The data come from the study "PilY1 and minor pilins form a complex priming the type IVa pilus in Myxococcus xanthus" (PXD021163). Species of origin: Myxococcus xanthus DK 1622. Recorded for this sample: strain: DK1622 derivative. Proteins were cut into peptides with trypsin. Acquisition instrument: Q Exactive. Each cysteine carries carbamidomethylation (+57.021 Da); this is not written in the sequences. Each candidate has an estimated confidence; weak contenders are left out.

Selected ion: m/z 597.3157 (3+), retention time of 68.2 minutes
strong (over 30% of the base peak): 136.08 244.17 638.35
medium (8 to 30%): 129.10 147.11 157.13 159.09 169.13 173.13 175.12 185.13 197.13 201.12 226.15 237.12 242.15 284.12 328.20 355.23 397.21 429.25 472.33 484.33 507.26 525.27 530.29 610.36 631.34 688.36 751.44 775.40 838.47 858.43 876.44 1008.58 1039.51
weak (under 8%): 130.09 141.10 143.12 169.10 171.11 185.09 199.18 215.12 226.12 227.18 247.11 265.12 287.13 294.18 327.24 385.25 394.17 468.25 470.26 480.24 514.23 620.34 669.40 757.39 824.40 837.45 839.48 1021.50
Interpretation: PADLAGLIYTSGTTGQPK, firm, 99%
Theoretical neutral mass: 1788.9258 Da; Error: -0.3 ppm; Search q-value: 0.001; Order not fixed by the main ion series: P1-A2, G15-Q16
Peak labels:
mz,ion
129.10,y1-H2O
130.09,y1-NH3
136.08,Imm-Y
141.10,a2
143.12,int GL-CO
147.11,y1
157.13,int LA-CO
169.10,b2
171.11,int GL
185.13,int LA
199.18,int LI-CO
226.12,int QP
226.15,y2-H2O
227.18,int LI
237.12,int YT-CO
242.15,int LAG
244.17,y2
247.11,int YT-H2O
265.12,int YT
284.12,b3
287.13,int TGQ
355.23,int LAGL
397.21,b4
429.25,y4
468.25,b5
507.26,b6-H2O
525.27,b6
530.29,y5
610.36,a7
620.34,b7-H2O
631.34,y6
638.35,b7
688.36,y7
751.44,b8
757.39,y8-H2O
775.40,y8
858.43,y9-H2O
876.44,y9
1021.50,y10-H2O
1039.51,y10